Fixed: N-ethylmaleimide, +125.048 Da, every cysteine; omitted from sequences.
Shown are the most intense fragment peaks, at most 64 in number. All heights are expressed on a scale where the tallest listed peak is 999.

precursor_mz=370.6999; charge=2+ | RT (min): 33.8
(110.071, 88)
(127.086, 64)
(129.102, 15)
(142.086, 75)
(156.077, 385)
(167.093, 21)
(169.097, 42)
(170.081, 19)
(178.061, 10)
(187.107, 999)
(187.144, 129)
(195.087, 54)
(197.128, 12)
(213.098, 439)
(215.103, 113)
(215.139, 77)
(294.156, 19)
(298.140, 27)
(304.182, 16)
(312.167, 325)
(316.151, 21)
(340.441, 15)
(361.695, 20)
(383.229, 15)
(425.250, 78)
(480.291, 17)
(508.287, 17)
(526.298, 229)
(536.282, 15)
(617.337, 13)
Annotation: a2 = 187.107, y2 = 213.098, y1 = 156.077, y3 = 312.167, y5 = 526.298, int. TI-CO = 187.144, b2 = 215.103, imm. H = 110.071, y4 = 425.250, int. TI = 215.139, y2-H2O = 195.087, b3-H2O = 298.140, b3 = 316.151, precursor-H2O(2+) = 361.695, y3-H2O = 294.156, y5-H2O = 508.287, y6-H2O(2+) = 304.182, int. TI-H2O = 197.128
Sequences that fit: {"DVTIVGH": 0.99}
Formula: C32H53N9O11
Calculated monoisotopic mass: 739.3865 Da
Cleavages seen: 5 of 6
Neutral mass: 739.385 Da
Cleavage: one end was not made by the enzyme
Residues the ladder does not order: D1-V2

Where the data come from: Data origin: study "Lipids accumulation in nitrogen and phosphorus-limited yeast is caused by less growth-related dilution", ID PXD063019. Species listed for the study: Yarrowia lipolytica and Rhodotorula toruloides. Experimental condition: strain: IFO0880; material: cells; method: label-free data-dependent acquisition, Orbitrap Fusion Lumos. The protease here was trypsin. Which fragmentation method? HCD.